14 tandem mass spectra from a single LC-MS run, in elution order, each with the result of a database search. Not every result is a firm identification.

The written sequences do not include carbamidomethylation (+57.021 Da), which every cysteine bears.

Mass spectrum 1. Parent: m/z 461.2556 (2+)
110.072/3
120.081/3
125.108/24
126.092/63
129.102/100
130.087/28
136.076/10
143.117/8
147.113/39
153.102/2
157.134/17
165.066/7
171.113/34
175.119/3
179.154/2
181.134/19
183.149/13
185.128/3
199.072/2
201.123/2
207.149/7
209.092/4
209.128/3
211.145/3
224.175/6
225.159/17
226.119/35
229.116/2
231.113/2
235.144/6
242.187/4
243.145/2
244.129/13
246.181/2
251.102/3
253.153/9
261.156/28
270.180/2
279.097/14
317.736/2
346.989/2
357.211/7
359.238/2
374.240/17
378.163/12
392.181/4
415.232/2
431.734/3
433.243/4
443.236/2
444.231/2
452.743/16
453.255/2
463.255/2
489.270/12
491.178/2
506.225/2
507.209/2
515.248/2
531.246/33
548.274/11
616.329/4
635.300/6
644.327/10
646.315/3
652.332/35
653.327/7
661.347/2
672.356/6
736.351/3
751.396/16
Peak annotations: y1+ = 147.113; y2+ = 261.156; y3+ = 374.240; y4+ = 489.270; y5+ = 652.332; y6+ = 751.396; b1+ = 171.113; b2+ = 270.180; b3+ = 433.243; b4+ = 548.274; b5+ = 661.347; y1-H2O+ = 129.102; y1-NH3+ = 130.087; y2-H2O+ = 243.145; y2-NH3+ = 244.129; y3-NH3+ = 357.211; y5-NH3+ = 635.300; b2-NH3+ = 253.153; b3-H2O+ = 415.232; b4-NH3+ = 531.246; b5-NH3+ = 644.327; a1+ = 143.117; a2+ = 242.187; precursor-NH3++ = 452.743; int DL-CO = 201.123; int DL = 229.116; int YD-CO = 251.102; int YD = 279.097; int VYD = 378.163; int YDL = 392.181; int YDLN = 506.225; immonium Y = 136.076
Candidate: (ac)-KVYDLNK
How sure: 90%
Calculated mass: 920.4967 Da
Precursor mass error: -0.1 ppm
Bond coverage: 6 of 6
From protein: Ester hydrolase C11orf54 (C11orf54, Q9H0W9)
Taxon: Homo sapiens

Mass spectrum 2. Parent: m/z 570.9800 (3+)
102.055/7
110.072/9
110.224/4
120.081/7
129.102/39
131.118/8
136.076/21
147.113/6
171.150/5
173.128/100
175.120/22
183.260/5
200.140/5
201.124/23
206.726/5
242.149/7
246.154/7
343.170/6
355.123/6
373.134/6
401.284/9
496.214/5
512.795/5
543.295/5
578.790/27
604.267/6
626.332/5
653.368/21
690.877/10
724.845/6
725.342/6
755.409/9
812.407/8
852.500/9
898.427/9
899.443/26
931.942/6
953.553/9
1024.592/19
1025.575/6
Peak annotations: y1+ = 175.120; y3+ = 401.284; y5+ = 653.368; y7+ = 852.500; y8+ = 953.553; y9+ = 1024.592; y9++ = 512.795; y12++ = 690.877; y13++ = 755.409; b2+ = 201.124; a2+ = 173.128; int AK = 200.140; int EEN-H2O = 355.123; int EEN = 373.134; immonium E = 102.055; immonium H = 110.072
Candidate: SLEENLATAKHDLLR via the M+1 peak
How sure: 99%
Calculated mass: 1708.9108 Da
Bond coverage: 8 of 14
From protein: Leucine zipper transcription factor-like protein 1 (LZTFL1, Q9NQ48)
Taxon: Homo sapiens

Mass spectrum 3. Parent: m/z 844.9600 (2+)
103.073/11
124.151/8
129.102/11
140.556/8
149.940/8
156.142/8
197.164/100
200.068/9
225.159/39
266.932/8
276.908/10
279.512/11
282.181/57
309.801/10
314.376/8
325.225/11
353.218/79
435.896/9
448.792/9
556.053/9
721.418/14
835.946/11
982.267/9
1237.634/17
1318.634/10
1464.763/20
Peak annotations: y6+ = 721.418; y11+ = 1237.634; y14+ = 1464.763; b2+ = 225.159; b3+ = 282.181; b4+ = 353.218; y1-H2O+ = 129.102; a2+ = 197.164; precursor-H2O++ = 835.946
Candidate: (+26)-VVGAVGSDEKVAYLQK
How sure: 40%

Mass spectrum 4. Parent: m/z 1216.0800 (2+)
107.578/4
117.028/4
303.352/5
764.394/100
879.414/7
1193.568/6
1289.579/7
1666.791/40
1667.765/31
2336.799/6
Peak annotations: y6+ = 764.394; y7+ = 879.414; y11+ = 1289.579; b15+ = 1666.791
Candidate: TFTSSFLNSRPTPDDPYEVTR via the M+1 peak
How sure: 30%
Other possibilities: TFTSSFLN(deam)SRPTPDDPYEVTR [25%]

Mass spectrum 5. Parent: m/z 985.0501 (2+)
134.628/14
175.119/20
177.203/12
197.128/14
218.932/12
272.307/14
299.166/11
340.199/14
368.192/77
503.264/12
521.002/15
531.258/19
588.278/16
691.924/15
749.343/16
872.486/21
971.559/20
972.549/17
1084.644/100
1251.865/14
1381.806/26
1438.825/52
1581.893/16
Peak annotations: y1+ = 175.119; y7+ = 872.486; y8+ = 971.559; y9+ = 1084.644; y12+ = 1381.806; y13+ = 1438.825; b2+ = 197.128; b4+ = 368.192; b5+ = 531.258; b6+ = 588.278; a4+ = 340.199; a5+ = 503.264
Candidate: (+26)-LGGNYGPTVLVQQEALKR
How sure: 40%

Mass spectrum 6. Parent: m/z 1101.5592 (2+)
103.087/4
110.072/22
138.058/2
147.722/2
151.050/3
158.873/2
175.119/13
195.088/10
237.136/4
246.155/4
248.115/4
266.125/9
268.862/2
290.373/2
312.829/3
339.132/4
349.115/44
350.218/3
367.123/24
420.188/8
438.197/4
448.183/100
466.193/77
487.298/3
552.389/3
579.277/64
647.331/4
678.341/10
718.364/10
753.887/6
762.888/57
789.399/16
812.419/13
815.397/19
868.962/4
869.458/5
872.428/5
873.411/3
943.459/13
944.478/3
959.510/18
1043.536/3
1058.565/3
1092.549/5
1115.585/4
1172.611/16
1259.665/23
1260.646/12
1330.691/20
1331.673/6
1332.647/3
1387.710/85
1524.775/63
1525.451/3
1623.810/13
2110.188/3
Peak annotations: y1+ = 175.119; y2+ = 246.155; y4+ = 487.298; y5+ = 647.331; y6+ = 718.364; y7+ = 789.399; y9+ = 959.510; y10+ = 1058.565; y11+ = 1115.585; y12+ = 1172.611; y13+ = 1259.665; y14+ = 1330.691; y15+ = 1387.710; y16+ = 1524.775; y16++ = 762.888; y17+ = 1623.810; y17++ = 812.419; y18++ = 868.962; b4+ = 367.123; b5+ = 466.193; b6+ = 579.277; b7+ = 678.341; b8+ = 815.397; b9+ = 872.428; b10+ = 943.459; y16-H2O++ = 753.887; b4-H2O+ = 349.115; b5-H2O+ = 448.183; a5+ = 438.197; precursor-H2O++ = 1092.549; int HG = 195.088; int VH = 237.136; int HGA = 266.125; int LVH = 350.218; immonium H = 110.072; y18++ iso1 = 869.458
Candidate: AGESVLVHGASGGVGLAACQIAR and a sodium ion in place of a proton (+21.982 Da), position not fixed by the fragments
How sure: 90%
From protein: Quinone oxidoreductase (CRYZ, Q08257)
Taxon: Homo sapiens

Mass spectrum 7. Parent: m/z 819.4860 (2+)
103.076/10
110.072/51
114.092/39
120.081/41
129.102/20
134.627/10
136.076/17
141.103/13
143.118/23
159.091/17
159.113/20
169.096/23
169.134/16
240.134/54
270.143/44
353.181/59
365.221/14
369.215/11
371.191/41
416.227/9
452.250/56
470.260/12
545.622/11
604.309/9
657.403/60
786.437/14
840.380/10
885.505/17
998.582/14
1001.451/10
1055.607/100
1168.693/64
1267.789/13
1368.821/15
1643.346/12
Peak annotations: y6+ = 657.403; y7+ = 786.437; y8+ = 885.505; y9+ = 998.582; y10+ = 1055.607; y11+ = 1168.693; y12+ = 1267.789; y13+ = 1368.821; b2+ = 270.143; b3+ = 371.191; b4+ = 470.260; b3-H2O+ = 353.181; b4-H2O+ = 452.250; a1+ = 114.092
Candidate: (ac)-VQTVLGLVEPSKLGR
How sure: 85%
Calculated mass: 1636.9512 Da
Precursor mass error: +3.8 ppm
Bond coverage: 8 of 14
From protein: N-acetyltaurine hydrolase (PTER, Q96BW5)
Taxon: Homo sapiens

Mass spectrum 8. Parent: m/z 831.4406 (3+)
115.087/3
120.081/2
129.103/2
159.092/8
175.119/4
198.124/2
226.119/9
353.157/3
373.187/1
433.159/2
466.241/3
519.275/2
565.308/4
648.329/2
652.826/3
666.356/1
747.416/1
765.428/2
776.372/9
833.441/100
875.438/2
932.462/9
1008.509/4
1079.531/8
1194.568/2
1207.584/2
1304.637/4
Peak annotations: no assignments
Candidate: no peptide assigned

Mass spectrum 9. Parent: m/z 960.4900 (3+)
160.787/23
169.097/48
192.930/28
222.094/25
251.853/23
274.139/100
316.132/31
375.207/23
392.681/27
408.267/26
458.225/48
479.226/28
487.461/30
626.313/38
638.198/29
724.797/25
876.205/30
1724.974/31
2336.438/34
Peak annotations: y3+ = 274.139; y5+ = 458.225; y7+ = 626.313; b4+ = 375.207; int PAM(ox) = 316.132
Candidate: GVAFVQTEKFTFTVPAM(ox)PALTPAPSPAS via the M+1 peak
How sure: 45%
Other possibilities: GVAFVQ(deam)TEKFTFTVPAM(ox)PALTPAPSPAS [15%]

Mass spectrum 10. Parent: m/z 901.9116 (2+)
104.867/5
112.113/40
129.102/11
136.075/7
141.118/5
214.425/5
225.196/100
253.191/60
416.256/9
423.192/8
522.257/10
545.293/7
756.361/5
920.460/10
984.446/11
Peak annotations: y3+ = 423.192; y4+ = 522.257; y6+ = 756.361; y8+ = 984.446; b2+ = 253.191; b3+ = 416.256; b4+ = 545.293; y1-H2O+ = 129.102; y8-CH4SO+ = 920.460; a1+ = 112.113; a2+ = 225.196; immonium Y = 136.075
Candidate: (+26)-LLYECNPMAYVM(ox)EK
How sure: 85%
Calculated mass: 1801.8089 Da
Precursor mass error: -0.1 ppm
Bond coverage: 7 of 13
From protein: Fructose-1,6-bisphosphatase 1 (FBP1, P09467)
Taxon: Homo sapiens

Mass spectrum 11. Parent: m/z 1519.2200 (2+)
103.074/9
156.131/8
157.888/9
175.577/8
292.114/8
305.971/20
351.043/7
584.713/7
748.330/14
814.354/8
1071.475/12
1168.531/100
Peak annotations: y6+ = 748.330; y9+ = 1071.475; y10+ = 1168.531
Candidate: NLQGLLQMAITAGSEEPDPPPEPMSEER via the M+1 peak
How sure: 50%

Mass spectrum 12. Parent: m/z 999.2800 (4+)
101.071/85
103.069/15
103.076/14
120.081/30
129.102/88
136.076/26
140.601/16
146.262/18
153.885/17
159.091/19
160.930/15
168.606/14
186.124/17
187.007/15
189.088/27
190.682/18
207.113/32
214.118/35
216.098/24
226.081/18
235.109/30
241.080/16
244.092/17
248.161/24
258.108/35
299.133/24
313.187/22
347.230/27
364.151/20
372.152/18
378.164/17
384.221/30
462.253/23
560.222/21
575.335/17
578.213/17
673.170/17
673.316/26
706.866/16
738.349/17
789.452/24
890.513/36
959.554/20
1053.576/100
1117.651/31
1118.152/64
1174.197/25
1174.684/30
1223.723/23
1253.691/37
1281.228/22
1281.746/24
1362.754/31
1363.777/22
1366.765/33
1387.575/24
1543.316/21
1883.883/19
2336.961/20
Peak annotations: y2+ = 248.161; y3+ = 347.230; y4+ = 462.253; y5+ = 575.335; y7+ = 789.452; y8+ = 890.513; y9+ = 1053.576; y11+ = 1253.691; y12+ = 1366.765; y17++ = 959.554; y20++ = 1117.651; y21++ = 1174.197; y22++ = 1223.723; y23++ = 1281.228; y24++ = 1362.754; y27++ = 1543.316; b2+ = 189.088; b5+ = 560.222; b6+ = 673.316; y1-H2O+ = 129.102; b3-H2O+ = 299.133; int SFE = 364.151; int QEN = 372.152; int FET = 378.164; immonium Q = 101.071; immonium F = 120.081; immonium Y = 136.076; y20++ iso1 = 1118.152
Candidate: TSQENISFETMYDVLSTKPVLNKLTVYTTLIDVTK via the M+2 peak
How sure: 98%
Calculated mass: 3991.0752 Da
Bond coverage: 19 of 34
From protein: Acid ceramidase (ASAH1, Q13510)
Taxon: Homo sapiens

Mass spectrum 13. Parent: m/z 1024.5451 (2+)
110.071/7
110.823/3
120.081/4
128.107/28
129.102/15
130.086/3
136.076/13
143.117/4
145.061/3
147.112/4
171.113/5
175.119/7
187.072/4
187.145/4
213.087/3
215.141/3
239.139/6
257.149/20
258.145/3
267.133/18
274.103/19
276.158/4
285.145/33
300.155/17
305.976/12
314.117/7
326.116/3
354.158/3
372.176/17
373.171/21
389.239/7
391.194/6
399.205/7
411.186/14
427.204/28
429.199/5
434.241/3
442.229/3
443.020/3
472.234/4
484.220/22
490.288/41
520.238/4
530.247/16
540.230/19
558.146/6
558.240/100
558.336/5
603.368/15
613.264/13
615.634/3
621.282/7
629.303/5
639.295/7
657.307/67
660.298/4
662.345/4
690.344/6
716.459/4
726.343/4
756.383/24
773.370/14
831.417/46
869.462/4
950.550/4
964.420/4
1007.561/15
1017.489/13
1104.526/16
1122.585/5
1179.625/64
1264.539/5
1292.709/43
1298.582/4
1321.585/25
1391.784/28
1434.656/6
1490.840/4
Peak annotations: y1+ = 147.112; y2+ = 276.158; y3+ = 389.239; y4+ = 490.288; y5+ = 603.368; y6+ = 716.459; y8+ = 950.550; y9+ = 1007.561; y10+ = 1122.585; y11+ = 1179.625; y12+ = 1292.709; y13+ = 1391.784; y14+ = 1490.840; b2+ = 285.145; b3+ = 372.176; b4+ = 429.199; b5+ = 558.240; b6+ = 657.307; b7+ = 756.383; b8+ = 869.462; y1-H2O+ = 129.102; y1-NH3+ = 130.086; y2-H2O+ = 258.145; b2-H2O+ = 267.133; b4-H2O+ = 411.186; b5-H2O+ = 540.230; b6-H2O+ = 639.295; a1+ = 128.107; a2+ = 257.149; a5+ = 530.247; int IG-CO = 143.117; int SG = 145.061; int IG = 171.113; int GE = 187.072; int IT-CO = 187.145; int IT = 215.141; int ESG = 274.103; int SGEV = 373.171; immonium F = 120.081
Candidate: (ac)-LESGEVVIGDGSFLITLEK
How sure: 85%
Calculated mass: 2047.0725 Da
Precursor mass error: +1.5 ppm
Bond coverage: 16 of 18
From protein: S-methylmethionine--homocysteine S-methyltransferase BHMT2 (BHMT2, Q9H2M3)
Taxon: Homo sapiens

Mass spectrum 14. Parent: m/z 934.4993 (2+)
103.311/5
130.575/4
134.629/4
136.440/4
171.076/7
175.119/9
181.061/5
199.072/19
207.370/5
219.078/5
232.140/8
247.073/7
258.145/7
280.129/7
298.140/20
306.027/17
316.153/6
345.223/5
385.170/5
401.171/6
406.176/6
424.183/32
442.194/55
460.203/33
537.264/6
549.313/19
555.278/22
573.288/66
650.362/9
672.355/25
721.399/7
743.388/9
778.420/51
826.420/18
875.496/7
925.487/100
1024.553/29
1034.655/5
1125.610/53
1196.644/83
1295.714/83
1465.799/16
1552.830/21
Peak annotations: y1+ = 175.119; y2+ = 232.140; y3+ = 345.223; y5+ = 549.313; y6+ = 650.362; y7+ = 721.399; y8+ = 778.420; y9+ = 925.487; y10+ = 1024.553; y11+ = 1125.610; y12+ = 1196.644; y13+ = 1295.714; y15+ = 1465.799; y16+ = 1552.830; b3+ = 316.153; b5+ = 460.203; b6+ = 573.288; b7+ = 672.355; b8+ = 743.388; b2-H2O+ = 199.072; b3-H2O+ = 298.140; b4-H2O+ = 385.170; b5-H2O+ = 442.194; b6-H2O+ = 555.278; b9-H2O+ = 826.420; int SGI = 258.145
Candidate: (ac)-SSVSGIVATVFGATGFLGR
How sure: 85%
Calculated mass: 1866.9840 Da
Precursor mass error: +0.0 ppm
Bond coverage: 15 of 18
From protein: NADH dehydrogenase [ubiquinone] 1 alpha subcomplex subunit 9, mitochondrial (NDUFA9, Q16795)
Taxon: Homo sapiens

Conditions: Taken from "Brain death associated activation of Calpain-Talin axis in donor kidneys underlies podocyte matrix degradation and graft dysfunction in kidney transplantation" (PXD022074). Source organism: Homo sapiens. Sample details: run type: fraction series; material: kidney cortex biopsy, pooled; fraction: gel slice 16. Digested with trypsin. Measured on Q Exactive HF.